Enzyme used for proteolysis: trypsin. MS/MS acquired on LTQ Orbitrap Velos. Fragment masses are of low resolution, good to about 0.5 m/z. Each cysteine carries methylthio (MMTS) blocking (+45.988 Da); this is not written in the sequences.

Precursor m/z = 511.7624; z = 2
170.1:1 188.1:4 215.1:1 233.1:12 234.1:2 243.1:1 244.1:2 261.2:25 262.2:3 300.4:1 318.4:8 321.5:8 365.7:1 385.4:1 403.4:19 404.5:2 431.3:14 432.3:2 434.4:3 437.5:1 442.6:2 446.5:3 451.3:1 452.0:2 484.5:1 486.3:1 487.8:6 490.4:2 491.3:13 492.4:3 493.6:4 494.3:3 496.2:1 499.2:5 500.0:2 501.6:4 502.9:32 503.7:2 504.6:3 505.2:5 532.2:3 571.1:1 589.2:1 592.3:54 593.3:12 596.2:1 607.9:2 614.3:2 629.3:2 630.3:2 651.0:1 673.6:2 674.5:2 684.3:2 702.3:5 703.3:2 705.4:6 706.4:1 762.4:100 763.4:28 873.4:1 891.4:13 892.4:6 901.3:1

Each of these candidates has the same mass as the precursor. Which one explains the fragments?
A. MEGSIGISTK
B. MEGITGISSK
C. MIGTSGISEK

Selected: B, MEGITGISSK.

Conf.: 99%
Ion assignments: a2 = 233.1, b2 = 261.2, b4 = 431.3, b4 isotope = 432.3, y5 = 491.3, y5 isotope = 492.4, prec-H2O++ = 502.9, b5 = 532.2, y6 = 592.3, y6 isotope = 593.3, b7 = 702.3, b7 isotope = 703.3, y7 = 705.4, y7 isotope = 706.4, y8 = 762.4, y8 isotope = 763.4, y9 = 891.4, y9 isotope = 892.4